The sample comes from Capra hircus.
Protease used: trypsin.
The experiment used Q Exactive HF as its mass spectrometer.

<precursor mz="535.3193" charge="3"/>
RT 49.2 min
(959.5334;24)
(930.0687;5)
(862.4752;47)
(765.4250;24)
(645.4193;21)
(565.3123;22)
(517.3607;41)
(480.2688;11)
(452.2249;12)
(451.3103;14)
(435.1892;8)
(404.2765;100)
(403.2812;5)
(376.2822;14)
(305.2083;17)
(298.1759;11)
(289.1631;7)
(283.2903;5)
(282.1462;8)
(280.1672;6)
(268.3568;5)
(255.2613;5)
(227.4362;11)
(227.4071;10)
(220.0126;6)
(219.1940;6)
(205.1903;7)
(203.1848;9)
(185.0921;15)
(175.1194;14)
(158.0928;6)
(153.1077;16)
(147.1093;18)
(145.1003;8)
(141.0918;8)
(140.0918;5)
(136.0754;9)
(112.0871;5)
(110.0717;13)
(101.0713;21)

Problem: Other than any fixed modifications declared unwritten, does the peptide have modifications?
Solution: Yes, this peptide carries an iTRAQ 8-plex tag on the N-terminus.

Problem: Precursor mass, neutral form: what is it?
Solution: Evaluating 3 × (m/z − 1.00728) gives 1602.936 Da.

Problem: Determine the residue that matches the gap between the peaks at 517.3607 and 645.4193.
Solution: Peak-to-peak difference 128.0586; matches glutamine (Q), residue mass 128.0586.

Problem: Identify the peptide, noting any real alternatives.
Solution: [+304.2054]-VLQPPSILYGGR
Reliability: 99%

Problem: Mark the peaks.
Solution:
175.1194 → y1
289.1631 → y3
452.2249 → y4
565.3123 → y5
765.4250 → y7
862.4752 → y8
959.5334 → y9
480.2688 → y9++
404.2765 → b1
517.3607 → b2
645.4193 → b3
158.0928 → y1-NH3
376.2822 → a1
185.0921 → internal PS
280.1672 → internal PSI-H2O
282.1462 → internal PPS
298.1759 → internal PSI
101.0713 → imm. Q
112.0871 → imm. R-NH3
136.0754 → imm. Y

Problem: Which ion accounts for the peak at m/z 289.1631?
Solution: The ion y3 accounts for m/z 289.1631: the last 3 residues (GGR), charge 1+.

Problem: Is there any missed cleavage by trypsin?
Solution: None present.

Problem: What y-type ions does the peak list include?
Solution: y1, y3, y4, y5, y7, y8 and y9.